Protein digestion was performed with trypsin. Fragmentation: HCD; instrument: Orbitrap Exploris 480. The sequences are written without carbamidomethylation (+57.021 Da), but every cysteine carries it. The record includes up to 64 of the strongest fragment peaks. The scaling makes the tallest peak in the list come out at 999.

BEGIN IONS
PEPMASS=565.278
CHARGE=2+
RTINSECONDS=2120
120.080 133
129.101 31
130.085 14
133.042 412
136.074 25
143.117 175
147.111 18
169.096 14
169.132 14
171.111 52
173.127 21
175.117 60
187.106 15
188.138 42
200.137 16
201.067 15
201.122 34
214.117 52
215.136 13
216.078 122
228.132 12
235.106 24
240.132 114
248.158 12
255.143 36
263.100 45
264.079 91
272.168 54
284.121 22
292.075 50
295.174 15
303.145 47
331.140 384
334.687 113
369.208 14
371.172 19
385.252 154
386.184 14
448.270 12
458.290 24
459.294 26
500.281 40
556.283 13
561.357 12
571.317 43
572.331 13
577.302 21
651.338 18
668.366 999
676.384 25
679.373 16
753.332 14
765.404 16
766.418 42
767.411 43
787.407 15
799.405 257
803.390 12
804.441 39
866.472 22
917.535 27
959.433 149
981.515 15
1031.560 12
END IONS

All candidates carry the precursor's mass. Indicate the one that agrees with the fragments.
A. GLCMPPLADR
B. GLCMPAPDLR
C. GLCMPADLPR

Answer: C

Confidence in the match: confident
Labelled peaks:
* 668.366 = y6
* 133.042 = imm. C(cam)
* 331.140 = b3
* 799.405 = y7
* 143.117 = a2
* 385.252 = y3
* 959.433 = y8
* 334.687 = y6++
* 264.079 = int. CM-CO
* 175.117 = y1
* 272.168 = y2
* 171.111 = b2
* 292.075 = int. CM
* 303.145 = a3
* 571.317 = y5
* 500.281 = y4
* 255.143 = y2-NH3
* 284.121 = int. PAD
* 651.338 = y6-NH3
* 169.096 = int. PA
Likely co-fragmented peptide: VNIQDLSLTK, charge 2, m/z 565.82; its peaks: y1 147.111, b2 214.117, y2 248.158, y4 448.270, y5 561.357, y6 676.384, y7 804.441, y9 1031.560